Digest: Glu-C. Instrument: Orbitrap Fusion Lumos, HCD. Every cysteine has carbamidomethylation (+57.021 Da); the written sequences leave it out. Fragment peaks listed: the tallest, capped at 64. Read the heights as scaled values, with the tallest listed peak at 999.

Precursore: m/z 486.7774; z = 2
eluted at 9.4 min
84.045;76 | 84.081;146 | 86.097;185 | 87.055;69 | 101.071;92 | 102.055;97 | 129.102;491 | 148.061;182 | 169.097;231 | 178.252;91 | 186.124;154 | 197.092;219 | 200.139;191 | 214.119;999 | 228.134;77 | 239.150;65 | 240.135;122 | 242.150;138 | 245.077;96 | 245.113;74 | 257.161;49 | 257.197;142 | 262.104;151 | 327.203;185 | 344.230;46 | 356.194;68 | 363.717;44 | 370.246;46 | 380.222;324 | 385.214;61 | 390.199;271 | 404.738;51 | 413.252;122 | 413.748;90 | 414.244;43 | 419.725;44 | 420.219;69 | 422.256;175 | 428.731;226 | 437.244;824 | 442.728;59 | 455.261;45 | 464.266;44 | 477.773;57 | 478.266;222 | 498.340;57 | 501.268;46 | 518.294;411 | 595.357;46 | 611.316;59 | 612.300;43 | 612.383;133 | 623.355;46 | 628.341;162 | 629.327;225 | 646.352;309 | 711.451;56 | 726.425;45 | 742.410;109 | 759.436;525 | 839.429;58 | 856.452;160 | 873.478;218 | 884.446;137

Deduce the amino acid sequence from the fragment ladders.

With m/z 486.7774 and charge 2+, the precursor has a neutral mass of 971.540 Da.

From a start of water plus a proton (19.018), the y ions read from the C-terminal end:
y1 148.061: +129.043 = E
y2 262.104: +114.043 = N
y3 390.199: +128.095 = K
y4 518.294: +128.095 = K
y5 646.352: +128.058 = Q
y6 759.436: +113.084 = L/I
y7 873.478: +114.042 = N
Gap between the last y ion and the whole peptide (MH+): 99.07 = V

We read the b series from the N-terminus, starting from a proton (1.007):
b2 214.119: +213.112 = a gap (could be G + R, or N + V, in either order)
b3 327.203: +113.084 = L/I
b4 455.261: +128.058 = Q
b6 711.451: +256.190 = possibly K + K
MH+ less water exceeds the last b ion by 243.09, corresponding to a gap (could be D + Q, or E + N, or G + W, in either order)

Matched to VNLQKKNE, 971.540 Da calc. These steps cannot tell L from I.

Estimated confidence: 99%
Fragment annotation: 214.119: b(2) | 437.244: y(7)²⁺ | 759.436: y(6) | 518.294: y(4) | 380.222: y(6)²⁺ | 646.352: y(5) | 390.199: y(3) | 428.731: y(7)-NH3²⁺ | 629.327: y(5)-NH3 | 478.266: parent-NH3²⁺ | 197.092: b(2)-NH3 | 873.478: y(7) | 200.139: int NL-CO | 327.203: b(3) | 86.097: L/I immonium | 148.061: y(1) | 628.341: y(5)-H2O | 856.452: y(7)-NH3 | 186.124: a(2) | 262.104: y(2) | 84.081: K-NH3 immonium | 257.197: int KK | 242.150: int LQ | 413.252: b(7)²⁺ | 742.410: y(6)-NH3 | 102.055: E immonium | 245.077: y(2)-NH3 | 101.071: Q immonium | 228.134: int NL | 84.045: E-H2O immonium | 87.055: N immonium | 356.194: int NLQ | 498.340: int LQKK | 477.773: parent-H2O²⁺ | 711.451: b(6) | 404.738: b(7)-NH3²⁺ | 257.161: int QK | 501.268: y(4)-NH3 | 370.246: int LQK | 455.261: b(4)